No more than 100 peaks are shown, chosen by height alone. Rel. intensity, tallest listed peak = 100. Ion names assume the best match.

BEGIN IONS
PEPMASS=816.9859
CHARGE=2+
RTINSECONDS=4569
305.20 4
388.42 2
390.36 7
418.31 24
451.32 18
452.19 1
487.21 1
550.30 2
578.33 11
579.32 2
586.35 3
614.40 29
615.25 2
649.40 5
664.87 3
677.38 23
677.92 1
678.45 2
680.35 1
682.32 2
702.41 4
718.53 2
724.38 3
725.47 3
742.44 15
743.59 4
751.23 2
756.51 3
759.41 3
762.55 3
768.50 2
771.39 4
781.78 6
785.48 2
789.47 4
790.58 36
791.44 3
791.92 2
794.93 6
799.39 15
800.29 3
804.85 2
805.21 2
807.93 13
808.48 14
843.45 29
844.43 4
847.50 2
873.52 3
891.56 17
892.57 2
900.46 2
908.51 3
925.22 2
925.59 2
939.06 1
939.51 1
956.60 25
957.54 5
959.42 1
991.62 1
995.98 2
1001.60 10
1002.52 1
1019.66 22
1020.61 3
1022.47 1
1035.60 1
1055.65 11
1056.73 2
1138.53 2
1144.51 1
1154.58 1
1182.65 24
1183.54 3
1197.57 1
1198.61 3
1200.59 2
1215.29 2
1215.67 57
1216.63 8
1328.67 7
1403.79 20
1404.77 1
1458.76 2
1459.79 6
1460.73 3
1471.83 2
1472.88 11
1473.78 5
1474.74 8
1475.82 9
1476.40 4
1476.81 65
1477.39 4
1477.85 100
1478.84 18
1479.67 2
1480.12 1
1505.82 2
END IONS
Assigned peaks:
ion	m/z
y1	451.32
y2	614.40
y3	742.44
y4	843.45
y5	956.60
y6	1055.65
y7	1215.67
b1	418.31
b2	578.33
b3	677.38
b4	790.58
b5	891.56
b6	1019.66
b7	1182.65
y3-H2O	724.38
y3-NH3	725.47
y7-NH3	1198.61
b5-H2O	873.52
b6-H2O	1001.60
a1	390.36
a2	550.30
a3	649.40
a4	762.55
precursor-H2O++	807.93
y1 13C	452.19
b2 13C	579.32
y2 13C	615.25
y3 13C	743.59
b4 13C	791.44
y4 13C	844.43
b5 13C	892.57
y5 13C	957.54
b6 13C	1020.61
y6 13C	1056.73
b7 13C	1183.54
y7 13C	1216.63
Likeliest peptide: (tmtpro)-IC(cam)VLTQYK(tmtpro), 99%
Elemental formula: C62[13C]14H127N13[15N]4O19S | Theoretical neutral mass: 1631.9566 Da | Error: +0.4 ppm | Intensity explained: 52% | Protein: Glucose-1-phosphate adenylyltransferase (glgC, A0A291QLJ4) | Residues: 56-63 | Stretches of unproven order: none

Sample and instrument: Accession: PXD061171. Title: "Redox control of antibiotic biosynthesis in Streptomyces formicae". The sample is from Streptomyces formicae. Recorded for this sample: material: whole-cell biomass; medium: SFM agar; time: 5 days growth. Peptides were produced with trypsin as the protease. MS/MS on Orbitrap Eclipse, fragmentation by CID. The fragment scans are low resolution (about ±0.5 m/z).